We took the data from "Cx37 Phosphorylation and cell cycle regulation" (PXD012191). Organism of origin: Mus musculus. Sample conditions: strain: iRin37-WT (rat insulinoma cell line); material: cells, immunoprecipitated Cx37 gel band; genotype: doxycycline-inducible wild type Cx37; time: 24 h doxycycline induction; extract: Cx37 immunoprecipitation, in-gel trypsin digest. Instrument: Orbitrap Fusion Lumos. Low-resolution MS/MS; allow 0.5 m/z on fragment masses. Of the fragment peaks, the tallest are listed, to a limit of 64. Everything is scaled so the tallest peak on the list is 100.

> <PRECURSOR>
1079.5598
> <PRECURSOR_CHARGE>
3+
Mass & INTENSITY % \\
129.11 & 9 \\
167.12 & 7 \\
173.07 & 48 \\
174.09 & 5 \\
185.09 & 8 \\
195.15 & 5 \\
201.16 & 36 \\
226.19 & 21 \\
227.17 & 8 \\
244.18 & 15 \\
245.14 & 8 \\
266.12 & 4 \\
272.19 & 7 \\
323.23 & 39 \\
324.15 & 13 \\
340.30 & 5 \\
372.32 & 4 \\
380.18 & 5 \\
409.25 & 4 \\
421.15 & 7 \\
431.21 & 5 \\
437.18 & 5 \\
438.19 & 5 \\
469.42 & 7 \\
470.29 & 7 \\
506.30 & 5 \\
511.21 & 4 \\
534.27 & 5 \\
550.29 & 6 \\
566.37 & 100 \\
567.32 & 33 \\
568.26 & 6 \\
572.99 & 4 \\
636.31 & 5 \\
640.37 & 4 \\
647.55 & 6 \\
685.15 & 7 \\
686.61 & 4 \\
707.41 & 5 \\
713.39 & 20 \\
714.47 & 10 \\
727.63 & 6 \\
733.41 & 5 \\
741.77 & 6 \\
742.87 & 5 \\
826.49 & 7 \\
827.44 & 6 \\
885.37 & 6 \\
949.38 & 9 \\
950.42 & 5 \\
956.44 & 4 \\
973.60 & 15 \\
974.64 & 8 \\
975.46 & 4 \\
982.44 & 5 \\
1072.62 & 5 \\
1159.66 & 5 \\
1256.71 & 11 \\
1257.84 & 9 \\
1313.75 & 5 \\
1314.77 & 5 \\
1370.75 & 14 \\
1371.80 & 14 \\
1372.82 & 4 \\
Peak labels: -
Leading candidate: unassigned